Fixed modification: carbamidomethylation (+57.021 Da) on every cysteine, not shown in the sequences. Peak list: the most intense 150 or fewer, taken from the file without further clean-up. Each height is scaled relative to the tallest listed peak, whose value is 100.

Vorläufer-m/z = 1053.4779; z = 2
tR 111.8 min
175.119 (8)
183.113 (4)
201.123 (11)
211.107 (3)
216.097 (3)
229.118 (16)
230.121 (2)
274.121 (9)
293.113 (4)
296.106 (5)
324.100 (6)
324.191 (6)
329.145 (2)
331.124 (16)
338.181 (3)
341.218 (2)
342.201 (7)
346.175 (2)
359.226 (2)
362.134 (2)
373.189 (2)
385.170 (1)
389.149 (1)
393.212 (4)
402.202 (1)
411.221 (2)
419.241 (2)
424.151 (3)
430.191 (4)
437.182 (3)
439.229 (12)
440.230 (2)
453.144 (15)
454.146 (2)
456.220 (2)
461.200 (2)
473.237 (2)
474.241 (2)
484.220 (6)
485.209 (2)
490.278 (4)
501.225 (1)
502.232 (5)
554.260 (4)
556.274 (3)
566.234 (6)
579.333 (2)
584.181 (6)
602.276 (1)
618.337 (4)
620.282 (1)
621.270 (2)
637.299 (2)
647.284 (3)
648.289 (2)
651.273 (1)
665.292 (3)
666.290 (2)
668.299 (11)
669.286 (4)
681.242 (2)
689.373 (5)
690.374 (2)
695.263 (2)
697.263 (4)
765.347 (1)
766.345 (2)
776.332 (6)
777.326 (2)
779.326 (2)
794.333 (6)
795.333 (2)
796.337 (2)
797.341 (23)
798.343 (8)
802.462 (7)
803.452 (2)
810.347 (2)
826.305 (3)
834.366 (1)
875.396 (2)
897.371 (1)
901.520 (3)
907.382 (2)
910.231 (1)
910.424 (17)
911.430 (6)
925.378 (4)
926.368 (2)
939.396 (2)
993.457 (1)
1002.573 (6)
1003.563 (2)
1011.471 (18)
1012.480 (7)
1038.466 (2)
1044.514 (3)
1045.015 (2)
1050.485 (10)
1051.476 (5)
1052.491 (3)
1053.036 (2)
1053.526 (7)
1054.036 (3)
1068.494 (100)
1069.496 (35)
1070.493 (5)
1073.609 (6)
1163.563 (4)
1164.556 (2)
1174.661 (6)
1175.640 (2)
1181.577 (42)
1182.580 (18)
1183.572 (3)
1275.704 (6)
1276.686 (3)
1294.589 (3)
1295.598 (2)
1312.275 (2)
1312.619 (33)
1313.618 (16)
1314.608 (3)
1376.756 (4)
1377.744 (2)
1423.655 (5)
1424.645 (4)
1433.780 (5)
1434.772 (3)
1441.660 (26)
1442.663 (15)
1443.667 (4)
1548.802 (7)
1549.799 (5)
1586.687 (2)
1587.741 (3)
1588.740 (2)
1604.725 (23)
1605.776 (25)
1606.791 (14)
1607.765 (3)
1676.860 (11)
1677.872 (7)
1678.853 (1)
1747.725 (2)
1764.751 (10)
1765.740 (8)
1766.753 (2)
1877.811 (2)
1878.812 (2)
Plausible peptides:
1. EVLCYEMLGTIENDTYR, probability 99%
Chemical formula: C90H140N22O32S2
Precursor error: -1.6 ppm
Bond coverage: 15 of 16
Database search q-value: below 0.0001
Source protein: Spore membrane component (BATR1942_09340, A0ABM5LYI6)
Peak annotations: 175.119 is y1 | 201.123 is a2 | 211.107 is b2-H2O | 229.118 is b2 | 230.121 is b2+i | 274.121 is internal LC | 293.113 is internal YE | 296.106 is internal CY-CO | 324.100 is internal CY | 324.191 is b3-H2O | 331.124 is internal NDT | 338.181 is y2 | 342.201 is b3 | 373.189 is internal VLC | 424.151 is internal YEM | 437.182 is internal LCY | 439.229 is y3 | 440.230 is y3+i | 453.144 is internal CYE | 454.146 is internal CYE+i | 484.220 is b4-H2O | 502.232 is b4 | 554.260 is y4 | 584.181 is internal CYEM | 637.299 is a5 | 647.284 is b5-H2O | 648.289 is b5-H2O+i | 651.273 is y5-NH3 | 665.292 is b5 | 666.290 is b5+i | 668.299 is y5 | 766.345 is a6 | 776.332 is b6-H2O | 779.326 is y6-H2O | 794.333 is b6 | 795.333 is b6+i | 796.337 is b6+2i | 797.341 is y6 | 798.343 is y6+i | 910.424 is y7 | 911.430 is y7+i | 925.378 is b7 | 993.457 is y8-H2O | 1011.471 is y8 | 1012.480 is y8+i | 1038.466 is b8 | 1050.485 is y9-H2O | 1051.476 is y9-NH3 | 1068.494 is y9 | 1069.496 is y9+i | 1070.493 is y9+2i | 1163.563 is y10-H2O | 1164.556 is y10-H2O+i | 1181.577 is y10 | 1182.580 is y10+i | 1312.619 is y11 | 1313.618 is y11+i | 1423.655 is y12-H2O | 1441.660 is y12 | 1442.663 is y12+i | 1443.667 is y12+2i | 1604.725 is y13 | 1747.725 is y14-NH3 | 1764.751 is y14 | 1765.740 is y14+i | 1766.753 is y14+2i

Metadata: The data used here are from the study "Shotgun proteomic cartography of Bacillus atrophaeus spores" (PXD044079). organism=Bacillus atrophaeus ATCC 9372. Recorded for this sample: strain: ATCC 9372; material: spores; extract: SDS-PAGE single band, trypsin digest. Proteins were proteolysed with trypsin. Acquisition was done on Q Exactive HF.